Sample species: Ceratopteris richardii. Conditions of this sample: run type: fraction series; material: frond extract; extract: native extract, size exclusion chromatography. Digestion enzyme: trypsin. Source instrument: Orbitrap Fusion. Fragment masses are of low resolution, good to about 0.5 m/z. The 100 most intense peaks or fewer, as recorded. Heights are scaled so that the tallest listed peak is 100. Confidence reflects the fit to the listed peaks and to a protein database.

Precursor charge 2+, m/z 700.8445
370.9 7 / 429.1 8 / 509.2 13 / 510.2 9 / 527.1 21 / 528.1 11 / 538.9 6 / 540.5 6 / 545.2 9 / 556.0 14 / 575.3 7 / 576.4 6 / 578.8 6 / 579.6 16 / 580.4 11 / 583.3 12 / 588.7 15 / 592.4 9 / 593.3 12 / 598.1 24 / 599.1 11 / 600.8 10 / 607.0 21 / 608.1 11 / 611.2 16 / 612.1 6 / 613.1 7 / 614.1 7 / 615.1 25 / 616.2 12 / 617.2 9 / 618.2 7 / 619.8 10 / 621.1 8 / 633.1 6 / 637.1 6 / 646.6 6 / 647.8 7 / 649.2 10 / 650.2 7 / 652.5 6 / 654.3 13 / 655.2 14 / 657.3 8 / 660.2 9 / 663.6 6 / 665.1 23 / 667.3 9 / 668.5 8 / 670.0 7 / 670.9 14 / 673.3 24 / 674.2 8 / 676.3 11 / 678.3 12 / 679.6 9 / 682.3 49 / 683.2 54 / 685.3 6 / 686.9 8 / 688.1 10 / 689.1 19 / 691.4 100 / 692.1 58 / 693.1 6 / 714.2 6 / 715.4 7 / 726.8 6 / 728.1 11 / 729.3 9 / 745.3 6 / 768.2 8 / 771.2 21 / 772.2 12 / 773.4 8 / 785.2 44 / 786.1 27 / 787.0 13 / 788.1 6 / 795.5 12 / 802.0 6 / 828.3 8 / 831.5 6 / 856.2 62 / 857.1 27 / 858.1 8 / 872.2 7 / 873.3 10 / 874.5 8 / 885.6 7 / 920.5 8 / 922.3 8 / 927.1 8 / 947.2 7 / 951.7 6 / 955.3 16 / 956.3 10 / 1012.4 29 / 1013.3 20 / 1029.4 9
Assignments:
613.1 y5
728.1 y6 +D
785.2 y7 +G
856.2 y8 +A
955.3 y9 +V
1012.4 y10 +G
545.2 b6
768.2 y7-NH3
527.1 b6-H2O
598.1 b7-H2O
655.2 b8-H2O
691.4 precursor-H2O 2+
599.1 b7-H2O isotope
786.1 y7 isotope
857.1 y8 isotope
956.3 y9 isotope
1013.3 y10 isotope
What it could be:
  TSTVGVAGDGFYAR - 0.99
Precursor error: +0.9 ppm | Matched intensity: 32% | Backbone bonds with an ion: 6 of 13 | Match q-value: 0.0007 | Protein: Pectinesterase (KP509_16G076000, A0A8T2T3R1) | Organism: Ceratopteris richardii | Measured neutral mass: 1399.674 Da